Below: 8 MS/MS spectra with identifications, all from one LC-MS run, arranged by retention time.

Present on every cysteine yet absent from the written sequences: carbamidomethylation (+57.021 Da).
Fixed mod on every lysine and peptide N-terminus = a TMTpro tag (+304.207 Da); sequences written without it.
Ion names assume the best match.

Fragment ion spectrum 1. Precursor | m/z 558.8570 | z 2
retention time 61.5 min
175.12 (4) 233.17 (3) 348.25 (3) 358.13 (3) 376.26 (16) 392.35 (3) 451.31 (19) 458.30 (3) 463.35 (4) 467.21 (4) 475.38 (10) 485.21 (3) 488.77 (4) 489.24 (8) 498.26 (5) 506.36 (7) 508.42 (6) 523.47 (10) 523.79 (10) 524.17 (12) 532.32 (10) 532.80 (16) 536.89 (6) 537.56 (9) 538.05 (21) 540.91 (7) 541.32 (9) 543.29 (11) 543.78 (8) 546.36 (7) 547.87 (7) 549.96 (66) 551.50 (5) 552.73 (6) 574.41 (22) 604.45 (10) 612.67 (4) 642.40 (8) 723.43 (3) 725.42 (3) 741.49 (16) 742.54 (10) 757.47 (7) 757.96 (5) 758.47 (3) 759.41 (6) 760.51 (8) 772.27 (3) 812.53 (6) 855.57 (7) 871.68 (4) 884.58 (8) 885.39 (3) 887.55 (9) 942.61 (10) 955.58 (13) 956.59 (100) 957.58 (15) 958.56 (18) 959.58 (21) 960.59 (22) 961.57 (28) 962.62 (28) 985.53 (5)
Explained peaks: y1 +R at 175.12 | y5 at 543.29 | y6 +V at 642.40 | y7 +V at 741.49 | b1 +A at 376.26 | b2 +V at 475.38 | b3 +V at 574.41 | b5 +PA at 742.54 | b6 +L at 855.57 | b7 +S at 942.61 | y3-NH3 at 358.13 | y7-H2O at 723.43 | a1 at 348.25 | a3 at 546.36 | precursor-H2O++ at 549.96
Candidates:
* AVVPALSR 0.99
Modified residues: only the fixed ones
Mass error: +0.6 ppm
Protein: Uncharacterized protein (KY5_0715, A0A291Q2H9)
Precursor neutral mass: 1115.699 Da

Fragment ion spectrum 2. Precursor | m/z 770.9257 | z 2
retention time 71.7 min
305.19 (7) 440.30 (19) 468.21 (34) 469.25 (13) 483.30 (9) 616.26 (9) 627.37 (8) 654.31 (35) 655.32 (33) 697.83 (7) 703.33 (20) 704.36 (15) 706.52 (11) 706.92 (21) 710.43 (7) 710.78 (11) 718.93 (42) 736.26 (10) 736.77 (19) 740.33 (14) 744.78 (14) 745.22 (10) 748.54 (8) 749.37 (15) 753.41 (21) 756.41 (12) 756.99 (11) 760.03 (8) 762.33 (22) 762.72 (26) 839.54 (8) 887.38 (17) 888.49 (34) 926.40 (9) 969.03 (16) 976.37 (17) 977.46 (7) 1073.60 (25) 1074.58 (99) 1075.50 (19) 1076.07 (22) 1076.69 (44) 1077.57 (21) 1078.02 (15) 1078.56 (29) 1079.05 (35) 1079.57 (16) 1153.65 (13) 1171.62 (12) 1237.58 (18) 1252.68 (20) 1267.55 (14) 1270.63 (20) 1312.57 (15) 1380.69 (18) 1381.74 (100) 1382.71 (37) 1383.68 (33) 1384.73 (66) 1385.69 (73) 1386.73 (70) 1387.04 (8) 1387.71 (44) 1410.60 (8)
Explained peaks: y6 at 616.26 | y7 +S at 703.33 | y9 +LA at 887.38 | y10 +W at 1073.60 | b1 +Y at 468.21 | b2 +W at 654.31 | y8-H2O at 756.41 | b3-H2O at 749.37 | a1 at 440.30 | precursor-NH3++ at 762.72 | b1 iso1 at 469.25
Candidates:
* YWLASGSTVPR 0.90
Modified residues: only the fixed ones
Mass error: -0.1 ppm
Protein: Transcriptional regulator, TetR family (KY5_5278c, A0A291QFK6)
Precursor neutral mass: 1539.837 Da

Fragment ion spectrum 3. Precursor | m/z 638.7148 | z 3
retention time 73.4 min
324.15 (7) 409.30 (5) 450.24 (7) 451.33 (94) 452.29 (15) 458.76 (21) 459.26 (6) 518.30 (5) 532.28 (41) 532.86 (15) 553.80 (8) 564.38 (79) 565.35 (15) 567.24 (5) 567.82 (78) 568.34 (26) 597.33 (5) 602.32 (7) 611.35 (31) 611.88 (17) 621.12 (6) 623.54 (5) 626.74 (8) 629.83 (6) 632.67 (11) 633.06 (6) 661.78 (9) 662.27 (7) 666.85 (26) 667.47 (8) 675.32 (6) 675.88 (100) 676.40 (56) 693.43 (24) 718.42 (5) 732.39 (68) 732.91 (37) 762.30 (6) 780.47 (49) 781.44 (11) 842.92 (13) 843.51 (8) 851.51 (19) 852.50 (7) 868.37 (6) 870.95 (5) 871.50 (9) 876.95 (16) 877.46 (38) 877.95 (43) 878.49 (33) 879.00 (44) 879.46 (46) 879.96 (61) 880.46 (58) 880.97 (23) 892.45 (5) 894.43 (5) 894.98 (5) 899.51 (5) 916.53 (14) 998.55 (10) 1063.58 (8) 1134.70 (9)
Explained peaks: y1 +K at 451.33 | y2 +L at 564.38 | y3 +E at 693.43 | y4 +S at 780.47 | y5 +A at 851.51 | y6 +F at 998.55 | b2 +RG at 518.30 | b3++ +E at 324.15 | b5++ +GL at 409.30 | b6 +V at 916.53 | b6++ at 458.76 | b7 +F at 1063.58 | b7++ at 532.28 | b8 +A at 1134.70 | b8++ at 567.82 | b9++ +S at 611.35 | b10++ +E at 675.88 | b11++ +L at 732.39 | y11-H2O++ at 718.42 | b6-NH3 at 899.51 | b9-H2O++ at 602.32 | b10-H2O++ at 666.85 | precursor-H2O+++ at 632.67 | y1 iso1 at 452.29 | y2 iso1 at 565.35 | y4 iso1 at 781.44 | y5 iso1 at 852.50
Candidates:
* RGEGLVFASELK 0.99
Modified residues: only the fixed ones
Mass error: -0.3 ppm
Protein: asparagine synthase (glutamine-hydrolyzing) (KY5_0162c, A0A291Q0G2)
Precursor neutral mass: 1913.123 Da

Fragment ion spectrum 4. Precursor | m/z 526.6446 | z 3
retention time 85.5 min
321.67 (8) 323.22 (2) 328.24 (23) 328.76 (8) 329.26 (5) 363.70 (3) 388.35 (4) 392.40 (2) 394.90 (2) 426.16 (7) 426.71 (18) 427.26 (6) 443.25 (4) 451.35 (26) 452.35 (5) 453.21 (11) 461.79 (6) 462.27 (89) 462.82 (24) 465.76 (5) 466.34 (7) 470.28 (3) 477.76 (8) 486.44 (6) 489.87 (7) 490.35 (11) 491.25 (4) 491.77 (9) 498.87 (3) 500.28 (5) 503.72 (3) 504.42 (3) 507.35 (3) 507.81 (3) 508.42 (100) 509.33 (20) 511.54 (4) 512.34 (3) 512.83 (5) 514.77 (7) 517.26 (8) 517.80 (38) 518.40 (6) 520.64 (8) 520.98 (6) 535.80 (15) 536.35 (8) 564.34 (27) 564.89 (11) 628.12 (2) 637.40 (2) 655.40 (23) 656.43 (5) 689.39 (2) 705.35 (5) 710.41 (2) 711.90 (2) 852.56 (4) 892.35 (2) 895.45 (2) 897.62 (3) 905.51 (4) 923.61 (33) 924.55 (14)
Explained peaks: y1 +K at 451.35 | y2 +G at 508.42 | y3 +F at 655.40 | y3++ at 328.24 | b4 at 705.35 | b5 +F at 852.56 | b5++ at 426.71 | b6 +A at 923.61 | b6++ at 462.27 | b7++ +F at 535.80 | b8++ +G at 564.34 | y2-H2O at 490.35 | y3-H2O at 637.40 | b6-H2O++ at 453.21 | y1 iso1 at 452.35 | y2-H2O iso1 at 491.25 | y2 iso1 at 509.33 | y3 iso1 at 656.43 | b6 iso1 at 924.55
Candidates:
* LTADFAFGK 0.99
Modified residues: only the fixed ones
Mass error: +0.6 ppm
Protein: Tellurium resistance protein (KY5_0442, A0A291Q151)
Precursor neutral mass: 1576.912 Da

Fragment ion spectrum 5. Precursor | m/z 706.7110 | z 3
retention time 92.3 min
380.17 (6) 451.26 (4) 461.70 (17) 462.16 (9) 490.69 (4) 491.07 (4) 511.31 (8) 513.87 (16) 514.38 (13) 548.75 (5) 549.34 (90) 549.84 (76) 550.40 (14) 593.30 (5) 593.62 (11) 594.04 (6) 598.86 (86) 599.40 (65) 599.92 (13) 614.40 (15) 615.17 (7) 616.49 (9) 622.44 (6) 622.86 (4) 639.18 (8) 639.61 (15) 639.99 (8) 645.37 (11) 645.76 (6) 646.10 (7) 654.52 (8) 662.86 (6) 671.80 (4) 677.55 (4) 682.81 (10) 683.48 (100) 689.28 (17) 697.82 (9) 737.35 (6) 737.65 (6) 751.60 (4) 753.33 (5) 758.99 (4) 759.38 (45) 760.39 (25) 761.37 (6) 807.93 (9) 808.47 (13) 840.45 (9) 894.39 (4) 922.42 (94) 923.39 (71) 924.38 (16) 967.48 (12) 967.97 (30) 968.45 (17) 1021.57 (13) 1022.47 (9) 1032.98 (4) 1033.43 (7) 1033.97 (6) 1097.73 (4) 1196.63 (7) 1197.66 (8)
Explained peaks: y8 at 922.42 | y8++ at 461.70 | y9 +V at 1021.57 | y9++ at 511.31 | y11++ +WA at 639.61 | b3 +IPV at 614.40 | b5 +PE at 840.45 | b6++ +W at 513.87 | b7 +A at 1097.73 | b7++ at 549.34 | b8 +V at 1196.63 | b8++ at 598.86 | y6-NH3 at 645.37 | a4 at 683.48 | y8 iso1 at 923.39 | y9 iso1 at 1022.47
Candidates:
* IPVPEWAVPYDAETAR 0.90
Modified residues: only the fixed ones
Mass error: -0.3 ppm
Protein: Uncharacterized protein (KY5_3554, A0A291QAB7)
Precursor neutral mass: 2117.111 Da

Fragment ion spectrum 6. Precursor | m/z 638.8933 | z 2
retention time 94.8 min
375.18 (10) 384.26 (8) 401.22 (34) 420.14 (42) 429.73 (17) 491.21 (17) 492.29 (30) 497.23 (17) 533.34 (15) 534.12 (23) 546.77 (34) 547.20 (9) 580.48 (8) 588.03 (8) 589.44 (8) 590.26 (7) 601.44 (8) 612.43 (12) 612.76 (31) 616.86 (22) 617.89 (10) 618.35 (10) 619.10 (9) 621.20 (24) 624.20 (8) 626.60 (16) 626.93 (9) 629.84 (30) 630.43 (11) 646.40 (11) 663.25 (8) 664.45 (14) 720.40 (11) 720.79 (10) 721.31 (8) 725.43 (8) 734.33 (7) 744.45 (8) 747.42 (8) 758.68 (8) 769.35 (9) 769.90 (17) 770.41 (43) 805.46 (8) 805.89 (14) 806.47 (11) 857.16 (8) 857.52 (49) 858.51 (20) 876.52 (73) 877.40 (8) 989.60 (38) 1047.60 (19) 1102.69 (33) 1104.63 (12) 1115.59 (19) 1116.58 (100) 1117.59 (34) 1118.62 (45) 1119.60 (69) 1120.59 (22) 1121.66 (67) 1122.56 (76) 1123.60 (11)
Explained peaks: y3 +LIR at 401.22 | y6 +LTE at 744.45 | y7 +L at 857.52 | b1 +D at 420.14 | b2 +L at 533.34 | b3 +L at 646.40 | b4 +T at 747.42 | b5 +E at 876.52 | b6 +L at 989.60 | b7 +I at 1102.69 | y3-NH3 at 384.26 | a3 at 618.35 | precursor-H2O++ at 629.84 | b5 iso1 at 877.40
Candidates:
* DLLTELIR 0.99
Modified residues: only the fixed ones
Mass error: -0.2 ppm
Protein: Formyl-CoA:oxalate CoA-transferase (frc, A0A291QK59)
Precursor neutral mass: 1275.772 Da

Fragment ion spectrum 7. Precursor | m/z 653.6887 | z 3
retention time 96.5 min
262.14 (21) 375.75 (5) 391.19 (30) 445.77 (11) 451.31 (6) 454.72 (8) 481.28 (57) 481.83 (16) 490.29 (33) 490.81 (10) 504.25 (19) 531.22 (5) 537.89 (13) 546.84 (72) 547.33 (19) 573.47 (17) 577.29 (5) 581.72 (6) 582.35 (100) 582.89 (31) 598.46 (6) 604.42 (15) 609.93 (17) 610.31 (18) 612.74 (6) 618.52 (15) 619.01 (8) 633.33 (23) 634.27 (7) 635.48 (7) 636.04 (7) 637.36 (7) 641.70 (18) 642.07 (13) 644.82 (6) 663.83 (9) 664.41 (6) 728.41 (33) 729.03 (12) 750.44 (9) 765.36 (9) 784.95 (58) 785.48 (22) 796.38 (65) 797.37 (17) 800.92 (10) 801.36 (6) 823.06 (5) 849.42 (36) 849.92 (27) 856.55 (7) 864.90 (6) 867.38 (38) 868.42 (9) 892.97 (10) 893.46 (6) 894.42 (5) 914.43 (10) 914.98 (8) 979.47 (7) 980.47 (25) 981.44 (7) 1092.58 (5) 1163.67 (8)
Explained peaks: y2 +SR at 262.14 | y3 +E at 391.19 | y4 +L at 504.25 | y5 +E at 633.33 | y6 +Y at 796.38 | y7 +A at 867.38 | y8 +L at 980.47 | y10++ +TA at 577.29 | b3 +FQG at 637.36 | b4 +I at 750.44 | b7 +GTA at 979.47 | b7++ at 490.29 | b8 +L at 1092.58 | b8++ at 546.84 | b9 +A at 1163.67 | b9++ at 582.35 | b10++ +Y at 663.83 | b11++ +E at 728.41 | b12++ +L at 784.95 | b13++ +E at 849.42 | b14++ +S at 892.97 | b7-H2O++ at 481.28 | b8-H2O++ at 537.89 | b9-H2O++ at 573.47 | y5 iso1 at 634.27 | y6 iso1 at 797.37 | y7 iso1 at 868.42 | y8 iso1 at 981.44
Candidates:
* FQGIGTALAYELESR 0.99
Modified residues: only the fixed ones
Mass error: +0.5 ppm
Protein: ATP-dependent 6-phosphofructokinase (pfkA, A0A291QFJ3)
Precursor neutral mass: 1958.044 Da

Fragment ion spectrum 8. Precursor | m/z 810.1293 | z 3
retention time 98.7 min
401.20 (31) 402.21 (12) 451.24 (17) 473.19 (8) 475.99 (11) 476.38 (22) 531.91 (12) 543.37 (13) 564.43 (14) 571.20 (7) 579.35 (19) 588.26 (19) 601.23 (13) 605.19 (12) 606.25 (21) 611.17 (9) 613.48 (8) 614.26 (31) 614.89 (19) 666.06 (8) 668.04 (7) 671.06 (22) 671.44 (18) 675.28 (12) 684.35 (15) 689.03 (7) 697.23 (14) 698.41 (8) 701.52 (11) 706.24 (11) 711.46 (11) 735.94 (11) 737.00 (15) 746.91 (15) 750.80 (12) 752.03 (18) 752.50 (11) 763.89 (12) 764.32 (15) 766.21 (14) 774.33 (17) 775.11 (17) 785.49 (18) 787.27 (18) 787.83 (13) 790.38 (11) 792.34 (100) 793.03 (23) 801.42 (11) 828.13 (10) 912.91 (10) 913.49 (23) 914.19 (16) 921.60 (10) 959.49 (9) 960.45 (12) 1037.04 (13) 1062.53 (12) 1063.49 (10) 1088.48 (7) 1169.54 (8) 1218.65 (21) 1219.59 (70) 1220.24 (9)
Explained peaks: y4 at 476.38 | y6 +AQ at 675.28 | y9 +GVQ at 959.49 | y10 +E at 1088.48 | y11++ +I at 601.23 | b10++ at 614.26 | b11++ +I at 671.06 | b13++ +EG at 763.89
Candidates:
* GPLAISELAAIEGVQAQSLTR 0.90
Modified residues: only the fixed ones
Mass error: +0.1 ppm
Protein: Transcriptional regulator, MarR family (KY5_7058c, A0A291QKN8)
Precursor neutral mass: 2427.366 Da

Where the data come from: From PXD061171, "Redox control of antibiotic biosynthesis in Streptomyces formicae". Sampled organism(s): Streptomyces formicae. Recorded for this sample: material: whole-cell biomass; medium: SFM agar; time: 5 days growth. enzyme=trypsin. Recorded with CID fragmentation (instrument: Orbitrap Eclipse). Fragment m/z values are accurate only to about 0.5.